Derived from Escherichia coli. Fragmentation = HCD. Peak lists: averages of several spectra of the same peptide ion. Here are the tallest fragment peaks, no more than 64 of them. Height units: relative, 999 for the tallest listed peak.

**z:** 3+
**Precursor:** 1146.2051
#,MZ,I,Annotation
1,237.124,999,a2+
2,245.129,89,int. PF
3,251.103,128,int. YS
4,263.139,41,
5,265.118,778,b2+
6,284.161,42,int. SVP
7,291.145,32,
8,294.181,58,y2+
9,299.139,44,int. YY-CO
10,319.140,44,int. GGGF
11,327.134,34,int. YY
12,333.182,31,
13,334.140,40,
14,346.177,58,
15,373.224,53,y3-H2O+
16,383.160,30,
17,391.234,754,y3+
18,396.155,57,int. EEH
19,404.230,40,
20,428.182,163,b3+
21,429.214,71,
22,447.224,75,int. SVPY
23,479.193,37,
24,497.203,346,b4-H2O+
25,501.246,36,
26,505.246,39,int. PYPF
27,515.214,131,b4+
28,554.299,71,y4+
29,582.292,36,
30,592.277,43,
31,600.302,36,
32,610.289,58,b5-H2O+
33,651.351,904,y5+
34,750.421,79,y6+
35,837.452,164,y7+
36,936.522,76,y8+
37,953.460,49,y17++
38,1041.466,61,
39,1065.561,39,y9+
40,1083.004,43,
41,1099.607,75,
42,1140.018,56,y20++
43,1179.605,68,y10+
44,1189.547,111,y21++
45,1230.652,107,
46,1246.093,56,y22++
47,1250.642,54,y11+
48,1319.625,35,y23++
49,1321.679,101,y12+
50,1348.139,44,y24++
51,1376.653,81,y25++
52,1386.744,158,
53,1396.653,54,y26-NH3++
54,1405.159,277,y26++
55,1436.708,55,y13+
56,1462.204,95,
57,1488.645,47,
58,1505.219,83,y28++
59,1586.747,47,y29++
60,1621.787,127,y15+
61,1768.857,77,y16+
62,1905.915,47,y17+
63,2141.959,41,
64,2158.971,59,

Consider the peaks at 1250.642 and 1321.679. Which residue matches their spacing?
The spacing of 71.037 matches alanine (A), whose residue mass is 71.037.

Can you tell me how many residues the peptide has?
Number of residues: 31.

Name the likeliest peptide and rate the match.
TYYSIGGGFIVDEEHFGQDAANEVSVPYPFK
Posterior probability: 99%
Other candidates: none in contention

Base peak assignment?
The peak at m/z 237.124 is the ion a2+, which here means the first 2 residues (TY), charge 1+, minus CO.

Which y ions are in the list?
y2, y3, y4, y5, y6, y7, y8, y9, y10, y11, y12, y13, y15, y16, y17, y20, y21, y22, y23, y24, y25, y26, y28 and y29.

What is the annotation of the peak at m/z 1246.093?
The identity of the m/z 1246.093 peak is y22++: the last 22 residues (IVDEEHFGQDAANEVSVPYPFK), charge 2+.